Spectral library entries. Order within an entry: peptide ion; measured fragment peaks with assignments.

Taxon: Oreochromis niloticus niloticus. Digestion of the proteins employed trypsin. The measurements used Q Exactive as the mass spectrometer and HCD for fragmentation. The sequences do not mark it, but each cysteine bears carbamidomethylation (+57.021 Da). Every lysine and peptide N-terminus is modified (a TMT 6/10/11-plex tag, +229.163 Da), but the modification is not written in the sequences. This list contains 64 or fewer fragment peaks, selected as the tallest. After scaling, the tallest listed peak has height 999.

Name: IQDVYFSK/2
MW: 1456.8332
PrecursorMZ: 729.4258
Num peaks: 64
110.072 65
120.081 387 imm(F)
136.076 149 imm(Y)
173.150 49
175.120 68
175.157 60
176.160 74
184.097 107
186.088 42
188.160 63
190.083 37
191.118 67
219.113 67
227.103 35
229.119 36
229.167 41
230.171 999 cleaved tag
232.141 142
247.130 269
248.182 56
301.115 40
301.208 55
315.260 142 a1
343.255 202 b1
360.214 132
376.276 283 y1
379.273 59
422.788 102
463.308 108 y2
465.334 56
471.315 69 b2
479.330 136
500.850 59
505.322 39
514.354 56
514.848 383
549.866 78
550.367 495
578.282 101
586.342 286 b3
593.331 36
606.909 91
610.377 86 y3
679.964 37
680.468 55
685.411 89 b4
691.365 89
773.442 89 y4
786.390 39
806.397 58
848.468 72 b5
863.424 43
872.511 90 y5
949.457 39
957.654 60
963.486 51
987.539 39 y6
991.474 227
1028.687 89
1090.541 81
1099.726 103
1115.597 76 y7
1299.724 135
1300.721 154
Estimated confidence: 0.99

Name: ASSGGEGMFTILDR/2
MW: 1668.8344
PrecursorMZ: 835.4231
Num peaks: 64
101.071 45
104.053 110 imm(M)
110.071 76
112.087 80 imm(R-NH3)
116.071 80
120.081 362 imm(F)
136.076 123
156.123 34
158.092 111 y1-NH3
173.150 66
175.119 999 y1
176.160 41
186.153 67
188.159 49
215.139 36 TI internal
230.170 728 cleaved tag
231.112 42
248.181 147
273.119 97 y2-NH3
273.212 212 a1
290.146 55 y2
301.207 266 b1
343.254 45
360.244 53 a2
376.275 137
386.203 76 y3-NH3
388.239 122 b2
400.276 44
403.229 58 y3
433.297 70
447.277 36 a3
475.271 62 b3
489.360 39
499.344 58
517.289 64
577.770 35
580.365 73
617.361 34 y5
627.403 35
690.362 48 a6
718.357 112 b6
743.428 40
775.379 190 b7
813.414 51
826.419 98 prec-H2O(2+)
878.426 45 a8
906.417 194 b8
952.493 106 y8
1053.486 62 b9
1055.584 35
1136.520 62 b10-H2O
1154.535 101 b10
1195.578 61 y11
1267.616 39 b11
1282.609 64 y12
1369.643 119 y13
1440.677 81
1495.724 116 b13
1497.708 63
1511.713 46
1512.717 118
1513.715 124
1514.720 250
1515.718 291
Estimated confidence: 0.99

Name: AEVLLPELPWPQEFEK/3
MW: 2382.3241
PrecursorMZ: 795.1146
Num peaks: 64
101.071 90 imm(Q)
102.055 80 imm(E)
104.053 69
110.071 187
115.087 139
120.081 442 imm(F)
125.071 199
136.076 267
155.081 37
159.092 192 imm(W)
175.119 64
183.149 51 LP-CO internal
188.160 41
197.128 33
198.124 127 PQ-CO internal
199.108 147 PE-CO internal
211.144 56 LP internal
212.103 36
226.118 334 PQ internal
227.102 454 PE internal
228.134 36
230.170 539 cleaved tag
240.097 33 QE-H2O internal
248.180 176
256.144 310 PW-CO internal
258.108 51 QE internal
273.212 40 a1
284.139 233 PW internal
301.207 75 b1
340.186 106 LPE internal
343.254 42
355.161 149 PQE internal
359.213 33
376.275 533 y1
430.250 238 b2
446.242 56 y5-H2O(2+)
447.313 36
473.328 99
475.344 55
487.307 38 y2-H2O
495.260 54 y6-NH3(2+)
501.324 73 a3
503.773 240 y6(2+)
505.318 193 y2
529.318 394 b3
614.407 62 a4
622.414 32
642.402 820 b4
652.387 284 y3
727.492 49 a5
754.486 41
755.486 999 b5
763.417 53 y4-H2O
781.429 275 y4
874.468 37
892.461 82 y5-NH3
909.487 92 y5
953.588 38 a7
981.581 316 b7
1005.529 34
1006.539 561 y6
1094.666 142 b8
1192.612 41 y7
1289.675 78 y8
Estimated confidence: 0.99

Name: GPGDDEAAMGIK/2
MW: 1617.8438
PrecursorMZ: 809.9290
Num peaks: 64
102.056 78 imm(E)
110.072 194
115.087 56
120.081 57
136.076 61
138.055 70
143.082 94
155.082 51
156.077 65
169.098 65
171.077 93
173.150 54
175.119 226
175.157 54
176.160 78
188.160 95
201.087 95
230.114 57
230.171 999 cleaved tag
248.181 200
259.197 51 a1
272.124 83 EAA internal
287.192 143 b1
315.260 84
343.255 123
371.205 63
376.277 428 y1
406.723 130
442.241 285
473.330 204
474.297 49
477.759 452
513.278 278
517.247 53
523.345 63
546.383 138 y3
547.296 57
556.295 168 b4
577.800 98
606.367 81
613.319 63
662.375 68
671.322 124 b5
677.424 93 y4
707.417 63
748.460 53 y5
775.435 67
778.453 61
800.359 60 b6
800.924 62 prec-H2O(2+)
819.498 63 y6
883.473 92
942.441 70 b8
946.542 290
948.540 60 y7
954.510 98
957.469 73
1047.589 66
1063.566 74 y8
1073.478 53 b9
1130.499 58 b10
1276.589 61
1460.728 60
1461.727 309
Estimated confidence: 0.99

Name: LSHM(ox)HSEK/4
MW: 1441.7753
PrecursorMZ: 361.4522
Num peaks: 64
102.056 121 imm(E)
110.072 999 imm(H)
111.056 29
112.087 19
136.076 22
154.050 22
156.077 29
157.126 27
158.093 20
158.133 22
171.077 31
175.119 72
176.082 29
179.093 25
186.153 27
189.087 53
193.109 75
197.104 20 SH-CO internal
204.077 25
207.088 20 SH-H2O internal
221.104 88
225.099 30 SH internal
230.171 358 cleaved tag
244.158 25 y2-H2O(2+)
245.150 19
247.197 33
247.817 22
248.181 147
253.821 111
261.174 20
263.152 19
270.179 120
273.213 23
275.154 52
284.177 55 b3(2+)
312.178 20
315.260 70 a1
325.696 21
340.949 51
341.201 23
343.255 138 b1
345.198 36
345.452 60 prec-CH4SO(4+)
357.694 36 b4(2+)
365.209 24 y4(2+)
371.223 20
375.274 20
376.277 380 y1
380.227 63
394.225 23
397.722 20
402.292 27 a2
406.726 17
412.277 32 b2-H2O
430.287 110 b2
473.257 12
473.331 46
487.309 54 y2-H2O
505.319 95 y2
539.350 30 a3
545.310 21
567.347 82 b3
592.351 81 y3
650.384 61 b4-CH4SO
Estimated confidence: 0.99

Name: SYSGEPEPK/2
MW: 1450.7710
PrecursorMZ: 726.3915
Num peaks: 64
101.071 18
101.101 27
110.072 87
112.087 23
158.093 27
159.133 22
173.150 65
175.119 161
175.157 33
176.160 162
186.153 20
188.160 121
189.820 17
227.103 33 EP internal
229.167 52
230.171 999 cleaved tag
248.181 153
282.146 17
287.193 20
289.208 82 a1
294.398 17
304.161 30
315.204 83
317.203 267 b1
330.273 18
358.247 26
359.213 17
369.179 18
376.276 155 y1
407.784 29
452.272 67 a2
458.307 21
473.330 994 y2
480.267 158 b2
504.919 22
541.301 23
567.299 122 b3
603.312 61
624.321 70 b4
634.281 21
671.387 24
685.696 21
695.353 24
699.426 401 y4
709.394 24
715.911 25
717.388 71 prec-H2O(2+)
719.385 18
753.364 482 b5
821.628 17
848.204 18
850.413 56 b6
885.492 64 y6
938.700 18
951.464 100 a7
972.520 72 y7
979.461 242 b7
1010.528 24
1135.579 56 y8
1204.601 18
1222.609 66
1275.642 60
1293.657 373
1334.123 19
Estimated confidence: 0.99